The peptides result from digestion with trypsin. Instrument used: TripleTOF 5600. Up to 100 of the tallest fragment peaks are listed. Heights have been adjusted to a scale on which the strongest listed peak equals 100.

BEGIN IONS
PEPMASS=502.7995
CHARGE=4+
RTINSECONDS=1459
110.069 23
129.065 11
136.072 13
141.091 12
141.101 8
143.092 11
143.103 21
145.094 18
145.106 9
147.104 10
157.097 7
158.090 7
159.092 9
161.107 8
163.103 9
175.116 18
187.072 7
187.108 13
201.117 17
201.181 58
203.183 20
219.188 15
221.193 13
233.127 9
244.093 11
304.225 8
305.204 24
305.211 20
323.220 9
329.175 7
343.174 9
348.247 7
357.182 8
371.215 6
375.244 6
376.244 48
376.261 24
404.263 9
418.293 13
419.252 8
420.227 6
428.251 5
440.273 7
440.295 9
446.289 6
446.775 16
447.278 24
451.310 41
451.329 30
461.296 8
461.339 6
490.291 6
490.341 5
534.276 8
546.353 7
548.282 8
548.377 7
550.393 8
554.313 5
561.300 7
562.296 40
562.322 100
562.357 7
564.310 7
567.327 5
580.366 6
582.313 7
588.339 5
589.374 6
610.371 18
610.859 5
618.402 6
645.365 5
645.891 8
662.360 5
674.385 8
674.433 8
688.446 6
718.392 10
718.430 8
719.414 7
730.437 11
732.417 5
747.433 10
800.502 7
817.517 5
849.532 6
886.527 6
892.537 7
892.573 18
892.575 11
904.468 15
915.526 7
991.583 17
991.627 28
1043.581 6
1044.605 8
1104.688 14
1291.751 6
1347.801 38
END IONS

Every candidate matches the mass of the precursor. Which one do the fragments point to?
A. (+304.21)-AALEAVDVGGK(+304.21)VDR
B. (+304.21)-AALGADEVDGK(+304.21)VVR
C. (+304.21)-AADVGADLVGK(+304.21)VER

Answer: C

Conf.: secure
Assignments: y1-NH3+ at 158.090 | y1+ at 175.116 | int(GAD) at 244.093 | cleaved tag at 305.211 | a1+ at 348.247 | b1+ at 376.244 | y5++ at 446.775 | b2+ at 447.278 | b3+ at 562.322 | y8++ at 610.371 | y9++ at 645.891 | y10++ at 674.385 | b5+ at 718.392 | int(GK(+304.21)VE) at 718.430 | y4-H2O+ at 817.517 | y5+ at 892.537 | b7+ at 904.468 | y6+ at 991.627 | y7+ at 1104.688 | y10+ at 1347.801